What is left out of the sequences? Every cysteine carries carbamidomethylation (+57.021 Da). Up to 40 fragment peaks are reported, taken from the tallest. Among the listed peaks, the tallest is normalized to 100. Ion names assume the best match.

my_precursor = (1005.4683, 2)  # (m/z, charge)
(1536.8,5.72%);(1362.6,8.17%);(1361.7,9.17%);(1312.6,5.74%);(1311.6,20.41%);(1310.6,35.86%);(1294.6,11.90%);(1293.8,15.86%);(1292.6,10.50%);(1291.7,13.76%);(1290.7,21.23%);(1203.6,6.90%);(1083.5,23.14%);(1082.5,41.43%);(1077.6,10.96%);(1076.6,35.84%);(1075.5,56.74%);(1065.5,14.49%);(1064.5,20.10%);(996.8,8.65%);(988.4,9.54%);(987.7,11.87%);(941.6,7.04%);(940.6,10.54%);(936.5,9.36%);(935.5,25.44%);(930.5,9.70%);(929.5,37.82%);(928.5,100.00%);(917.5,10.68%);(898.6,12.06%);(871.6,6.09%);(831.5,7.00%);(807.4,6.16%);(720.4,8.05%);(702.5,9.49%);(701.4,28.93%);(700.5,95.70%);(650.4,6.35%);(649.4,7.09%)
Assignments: 649.4 -> b6; 700.5 -> y6; 701.4 -> y6 isotope; 720.4 -> b7; 807.4 -> b8; 831.5 -> y7; 917.5 -> b9-H2O; 928.5 -> y8; 929.5 -> y8 isotope; 935.5 -> b9; 936.5 -> b9 isotope; 996.8 -> p-H2O++; 1064.5 -> b10-H2O; 1075.5 -> y9; 1076.6 -> y9 isotope; 1082.5 -> b10; 1083.5 -> b10 isotope; 1203.6 -> y10; 1290.7 -> y11; 1291.7 -> y11 isotope; 1310.6 -> b12; 1311.6 -> b12 isotope; 1361.7 -> y12; 1362.6 -> y12 isotope
Best candidate: GEVESFASQFPMPGLEER, fairly confident
Explained intensity: 80% | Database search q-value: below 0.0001 | Precursor neutral mass: 2008.922 Da | Residues the ladder does not order: G1-F6, P13-R18

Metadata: Sample from Magallana gigas. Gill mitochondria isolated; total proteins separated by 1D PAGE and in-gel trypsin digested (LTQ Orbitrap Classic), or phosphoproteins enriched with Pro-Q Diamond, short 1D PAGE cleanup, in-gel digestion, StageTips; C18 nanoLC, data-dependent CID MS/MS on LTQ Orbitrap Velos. Sample details: material: gill mitochondria; extract: phosphoprotein-enriched mitochondrial proteins. enzyme=trypsin. Fragment m/z values are accurate only to about 0.5.